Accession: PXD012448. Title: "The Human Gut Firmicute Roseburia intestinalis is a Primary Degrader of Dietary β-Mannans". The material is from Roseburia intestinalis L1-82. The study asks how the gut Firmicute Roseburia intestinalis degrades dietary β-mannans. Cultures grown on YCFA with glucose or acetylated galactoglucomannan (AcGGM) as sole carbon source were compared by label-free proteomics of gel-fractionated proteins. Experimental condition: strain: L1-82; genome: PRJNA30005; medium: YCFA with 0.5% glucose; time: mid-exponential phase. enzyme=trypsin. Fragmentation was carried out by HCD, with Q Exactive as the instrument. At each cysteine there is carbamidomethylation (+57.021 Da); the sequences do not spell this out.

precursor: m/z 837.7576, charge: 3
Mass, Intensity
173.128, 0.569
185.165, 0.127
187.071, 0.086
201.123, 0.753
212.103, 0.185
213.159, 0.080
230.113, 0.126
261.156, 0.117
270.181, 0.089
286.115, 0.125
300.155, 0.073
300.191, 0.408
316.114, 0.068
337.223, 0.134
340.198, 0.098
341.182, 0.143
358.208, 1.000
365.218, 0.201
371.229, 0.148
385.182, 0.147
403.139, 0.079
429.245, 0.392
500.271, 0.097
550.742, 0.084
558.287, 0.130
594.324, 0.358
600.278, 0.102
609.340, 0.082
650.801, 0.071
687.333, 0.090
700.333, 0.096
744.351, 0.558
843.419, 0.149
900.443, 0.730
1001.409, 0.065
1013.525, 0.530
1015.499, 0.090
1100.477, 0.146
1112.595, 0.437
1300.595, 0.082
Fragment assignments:
261.156	y2 +NK
358.208	y3 +P
429.245	y4 +A
558.287	y5 +E
687.333	y6 +E
744.351	y7 +G
843.419	y8 +V
900.443	y9 +G
1013.525	y10 +L
1112.595	y11 +V
201.123	b2 +SI
300.191	b3 +V
371.229	b4 +A
500.271	b5 +E
1300.595	b12
340.198	y3-H2O
341.182	y3-NH3
173.128	a2
185.165	IV-CO internal
187.071	GE internal
212.103	PN internal
213.159	IV internal
270.181	VLG internal
286.115	GNN internal
300.155	VAE internal
316.114	GEE internal
385.182	GNNV internal
403.139	NCQ internal
Sequence: SIVAENCQIGNNVVLGVGEEAPNK 99%
Mass error: +3.0 ppm | Share of listed intensity explained: 83% | Backbone bonds with an ion: 15 of 23 | Residues whose order the peaks leave open: S1-I2, N6-N12, N23-K24